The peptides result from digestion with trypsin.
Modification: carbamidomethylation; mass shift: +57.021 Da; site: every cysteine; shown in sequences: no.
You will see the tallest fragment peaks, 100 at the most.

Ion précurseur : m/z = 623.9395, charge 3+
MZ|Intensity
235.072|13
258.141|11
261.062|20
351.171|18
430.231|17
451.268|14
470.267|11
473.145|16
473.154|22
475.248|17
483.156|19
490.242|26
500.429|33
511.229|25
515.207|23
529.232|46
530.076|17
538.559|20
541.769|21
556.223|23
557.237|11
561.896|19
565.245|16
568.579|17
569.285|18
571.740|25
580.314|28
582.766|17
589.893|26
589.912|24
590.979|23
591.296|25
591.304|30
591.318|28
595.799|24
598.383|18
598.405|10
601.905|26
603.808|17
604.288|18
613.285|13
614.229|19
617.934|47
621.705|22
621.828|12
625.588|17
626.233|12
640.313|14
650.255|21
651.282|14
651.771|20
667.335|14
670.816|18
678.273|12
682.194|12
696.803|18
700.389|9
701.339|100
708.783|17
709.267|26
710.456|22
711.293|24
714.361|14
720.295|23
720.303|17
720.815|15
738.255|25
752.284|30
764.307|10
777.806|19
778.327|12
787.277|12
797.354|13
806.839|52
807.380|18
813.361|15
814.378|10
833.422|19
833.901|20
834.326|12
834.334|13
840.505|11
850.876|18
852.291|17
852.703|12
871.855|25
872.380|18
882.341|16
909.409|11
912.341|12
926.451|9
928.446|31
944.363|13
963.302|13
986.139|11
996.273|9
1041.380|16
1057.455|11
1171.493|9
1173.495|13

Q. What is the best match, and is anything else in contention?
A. KEPVDEDLY[Phospho]PEHYR
P(correct): 0.99

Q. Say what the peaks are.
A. 258.141 = b2; 351.171 = y5^2+; 475.248 = y3; 529.232 = y7^2+; 556.223 = internal-PVDED; 569.285 = b5; 604.288 = y4; 617.934 = precursor-H2O^3+; 701.339 = y5; 708.783 = y10^2+; 806.839 = y12^2+; 813.361 = b7; 909.409 = b8-NH3; 926.451 = b8; 944.363 = y6; 1057.455 = y7

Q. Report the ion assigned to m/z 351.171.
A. The signal at m/z 351.171 corresponds to y5^2+, namely the last 5 residues (PEHYR), charge 2+.

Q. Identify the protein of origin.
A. DNA (cytosine-5)-methyltransferase 1 (DNMT1, P26358), residues 961 to 974.

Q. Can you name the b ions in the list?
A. b2, b5, b7 and b8.